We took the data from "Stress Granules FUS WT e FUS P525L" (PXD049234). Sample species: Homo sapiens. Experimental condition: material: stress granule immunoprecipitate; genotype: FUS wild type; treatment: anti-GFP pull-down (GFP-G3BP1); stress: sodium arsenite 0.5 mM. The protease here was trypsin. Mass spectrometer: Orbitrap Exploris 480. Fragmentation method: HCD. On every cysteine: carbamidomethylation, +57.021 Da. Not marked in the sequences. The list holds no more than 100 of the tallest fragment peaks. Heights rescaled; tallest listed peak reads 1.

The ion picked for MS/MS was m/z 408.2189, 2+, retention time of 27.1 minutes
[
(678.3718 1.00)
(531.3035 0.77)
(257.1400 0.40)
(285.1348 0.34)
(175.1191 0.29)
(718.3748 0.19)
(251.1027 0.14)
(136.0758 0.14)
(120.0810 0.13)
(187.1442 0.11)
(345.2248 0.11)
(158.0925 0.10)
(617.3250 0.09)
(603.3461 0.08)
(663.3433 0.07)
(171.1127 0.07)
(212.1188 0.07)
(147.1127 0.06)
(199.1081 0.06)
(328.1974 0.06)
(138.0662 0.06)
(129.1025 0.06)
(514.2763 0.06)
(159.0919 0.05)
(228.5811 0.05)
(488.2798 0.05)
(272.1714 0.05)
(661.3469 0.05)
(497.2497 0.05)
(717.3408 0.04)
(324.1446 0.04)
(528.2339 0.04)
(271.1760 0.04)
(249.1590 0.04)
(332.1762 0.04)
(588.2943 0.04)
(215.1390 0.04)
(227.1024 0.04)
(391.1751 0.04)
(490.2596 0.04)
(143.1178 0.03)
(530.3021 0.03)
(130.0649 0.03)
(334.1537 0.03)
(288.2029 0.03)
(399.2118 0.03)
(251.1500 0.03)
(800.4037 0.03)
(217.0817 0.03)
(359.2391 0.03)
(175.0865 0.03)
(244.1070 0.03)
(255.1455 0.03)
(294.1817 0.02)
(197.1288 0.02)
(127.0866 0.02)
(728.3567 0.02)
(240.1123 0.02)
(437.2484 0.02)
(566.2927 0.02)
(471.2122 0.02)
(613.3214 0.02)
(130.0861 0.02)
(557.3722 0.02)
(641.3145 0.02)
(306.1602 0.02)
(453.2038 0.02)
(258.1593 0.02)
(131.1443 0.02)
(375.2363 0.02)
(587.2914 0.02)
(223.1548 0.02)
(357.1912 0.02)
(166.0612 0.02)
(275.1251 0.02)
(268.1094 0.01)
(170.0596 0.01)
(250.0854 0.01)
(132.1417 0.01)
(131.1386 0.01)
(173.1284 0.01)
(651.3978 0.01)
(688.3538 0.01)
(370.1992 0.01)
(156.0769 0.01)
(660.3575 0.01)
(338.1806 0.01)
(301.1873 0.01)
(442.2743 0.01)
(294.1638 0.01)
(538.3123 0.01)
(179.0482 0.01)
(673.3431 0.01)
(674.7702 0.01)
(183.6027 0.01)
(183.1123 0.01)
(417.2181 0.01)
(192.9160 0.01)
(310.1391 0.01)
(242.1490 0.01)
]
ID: PGCRGLR
Estimated probability: 40%
Other possibilities: PTEEALR (confidence 15%)
Interpreted peaks (best match):
  127.0866 a2
  158.0925 y1-NH3
  175.1191 y1
  227.1024 b4-H2O(2+)
  271.1760 y2-NH3
  288.2029 y2
  328.1974 y3-NH3
  345.2248 y3
  399.2118 precursor-H2O(2+)
  453.2038 b4-H2O
  471.2122 b4
  528.2339 b5
  613.3214 a6
  641.3145 b6
  661.3469 y5
  718.3748 y6